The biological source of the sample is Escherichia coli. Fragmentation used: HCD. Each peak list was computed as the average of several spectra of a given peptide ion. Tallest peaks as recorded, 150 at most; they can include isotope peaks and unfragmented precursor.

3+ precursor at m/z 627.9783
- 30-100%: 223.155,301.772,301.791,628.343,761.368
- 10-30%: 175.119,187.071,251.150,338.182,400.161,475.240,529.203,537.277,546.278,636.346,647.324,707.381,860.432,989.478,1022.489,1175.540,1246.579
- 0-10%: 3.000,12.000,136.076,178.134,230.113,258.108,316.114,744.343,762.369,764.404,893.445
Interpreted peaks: 175.119 -> y1, 338.182 -> y2, 475.240 -> y3, 546.278 -> y4, 647.324 -> y5, 761.368 -> y6, 860.432 -> y7, 989.478 -> y8, 1175.540 -> y10, 1246.579 -> y11, 251.150 -> b2, 537.277 -> b5, 636.346 -> b6, 707.381 -> b7, 764.404 -> b8, 893.445 -> b9, 1022.489 -> b10, 744.343 -> y6-NH3, 223.155 -> a2, 187.071 -> int. GE, 230.113 -> int. TQ, 258.108 -> int. AGE, 316.114 -> int. GEE, 136.076 -> immonium Y, 762.369 -> y6 iso1
Likeliest peptide: HITQGVAGEEVNTAHYR [0.99]
Modifications: none
Molecular formula: C80H124N26O27
Calculated monoisotopic mass: 1880.9129 Da
Cleavages seen: 13 of 16
Protein's organism: Escherichia coli